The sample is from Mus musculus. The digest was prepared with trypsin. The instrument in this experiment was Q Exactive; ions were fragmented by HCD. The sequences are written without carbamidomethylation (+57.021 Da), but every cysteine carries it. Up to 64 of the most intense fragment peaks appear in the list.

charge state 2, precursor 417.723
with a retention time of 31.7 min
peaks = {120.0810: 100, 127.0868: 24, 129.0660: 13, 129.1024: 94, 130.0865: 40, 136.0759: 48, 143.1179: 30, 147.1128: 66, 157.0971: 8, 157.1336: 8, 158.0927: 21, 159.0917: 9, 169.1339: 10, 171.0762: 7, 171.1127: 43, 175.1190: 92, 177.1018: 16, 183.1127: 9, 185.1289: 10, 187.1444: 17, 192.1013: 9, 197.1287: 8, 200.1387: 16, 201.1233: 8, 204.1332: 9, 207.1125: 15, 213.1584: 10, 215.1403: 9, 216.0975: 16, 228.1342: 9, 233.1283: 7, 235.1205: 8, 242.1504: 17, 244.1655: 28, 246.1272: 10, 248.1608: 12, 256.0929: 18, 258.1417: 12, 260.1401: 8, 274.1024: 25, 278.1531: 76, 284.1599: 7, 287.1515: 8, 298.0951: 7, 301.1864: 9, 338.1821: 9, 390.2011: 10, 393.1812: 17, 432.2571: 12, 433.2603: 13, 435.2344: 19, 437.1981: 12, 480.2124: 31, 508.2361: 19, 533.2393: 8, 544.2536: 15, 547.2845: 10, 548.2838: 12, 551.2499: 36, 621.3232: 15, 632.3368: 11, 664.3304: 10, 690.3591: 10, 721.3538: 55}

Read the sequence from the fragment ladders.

The precursor sits at m/z 417.723 with charge 2+, so the neutral mass is 833.431 Da.

y ladder (C-terminus first), start = water + proton (19.018):
y1 147.1128: +128.0950 = K
y2 278.1531: +131.0403 = M
y3 393.1812: +115.0281 = D
y4 480.2124: +87.0312 = S
y5 551.2499: +71.0375 = A
y6 664.3304: +113.0805 = L/I
y7 721.3538: +57.0234 = G
How far from the last y ion to MH+? 113.08 = L/I

The peptide in the match is IGLASDMK, at 833.432 Da by calculation. The masses do not tell L from I, so that choice is not read from the ladders.

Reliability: near certain
Peak labels:
mz,ion
129.1024,y1-H2O
130.0865,y1-NH3
143.1179,a2
147.1128,y1
171.1127,b2
242.1504,internal GLA
256.0929,internal ASD-H2O
274.1024,internal ASD
278.1531,y2
393.1812,y3
480.2124,y4
533.2393,y5-H2O
551.2499,y5
664.3304,y6
721.3538,y7